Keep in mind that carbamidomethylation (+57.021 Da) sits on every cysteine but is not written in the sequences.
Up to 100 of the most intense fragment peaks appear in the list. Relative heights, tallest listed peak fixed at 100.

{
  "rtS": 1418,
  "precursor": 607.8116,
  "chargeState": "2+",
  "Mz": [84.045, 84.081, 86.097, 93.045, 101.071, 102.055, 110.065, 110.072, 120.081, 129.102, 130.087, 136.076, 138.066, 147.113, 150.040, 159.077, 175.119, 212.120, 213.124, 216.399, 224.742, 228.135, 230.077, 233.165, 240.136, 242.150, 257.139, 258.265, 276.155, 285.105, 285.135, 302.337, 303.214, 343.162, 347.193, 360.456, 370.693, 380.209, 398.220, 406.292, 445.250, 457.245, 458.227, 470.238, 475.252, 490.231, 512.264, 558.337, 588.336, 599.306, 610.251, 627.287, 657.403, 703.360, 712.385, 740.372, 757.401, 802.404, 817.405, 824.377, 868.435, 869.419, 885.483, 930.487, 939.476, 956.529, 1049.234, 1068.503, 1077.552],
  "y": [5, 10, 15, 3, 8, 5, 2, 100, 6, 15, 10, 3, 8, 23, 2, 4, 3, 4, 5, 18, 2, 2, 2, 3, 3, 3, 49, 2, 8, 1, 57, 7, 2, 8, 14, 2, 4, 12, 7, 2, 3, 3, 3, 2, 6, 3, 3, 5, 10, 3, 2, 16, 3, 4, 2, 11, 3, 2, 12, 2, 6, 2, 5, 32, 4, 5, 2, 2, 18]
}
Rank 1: HFINDLQAEK [confident, 99%]
Modifications: none
Theoretical neutral mass: 1213.6091 Da
Error: -0.4 ppm
Matched intensity: 82%
Bond coverage: 9 of 9
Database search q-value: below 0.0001
Observed mass: 1213.609 Da
Identified fragments:
y(1)	147.113
y(2)	276.155
y(3)	347.193
y(4)	475.252
y(5)	588.336
y(6)	703.360
y(7)	817.405
y(8)	930.487
y(9)	1077.552
b(2)	285.135
b(3)	398.220
b(4)	512.264
b(5)	627.287
b(6)	740.372
b(6)++	370.693
b(7)	868.435
b(8)	939.476
b(8)++	470.238
b(9)	1068.503
y(1)-H2O	129.102
y(1)-NH3	130.087
y(4)-H2O	457.245
y(4)-NH3	458.227
b(3)-H2O	380.209
a(2)	257.139
p-NH3++	599.306
internal-IN	228.135
internal-ND	230.077
internal-LQ	242.150
internal-IND	343.162
internal-FIND	490.231
E-H2O immonium	84.045
K-NH3 immonium	84.081
L/I immonium	86.097
Q immonium	101.071
E immonium	102.055
H immonium	110.072
F immonium	120.081
Looks chimeric with: SAVANNVLAAQR/2 at m/z 607.34, with b(2) 159.077, y(1) 175.119, y(4) 445.250, y(5) 558.337, y(6) 657.403, y(9) 956.529

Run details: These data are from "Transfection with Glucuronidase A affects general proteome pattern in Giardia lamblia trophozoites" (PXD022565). Species: Giardia duodenalis assemblage B. Protease used: trypsin. Spectra were recorded on Q Exactive HF using HCD fragmentation.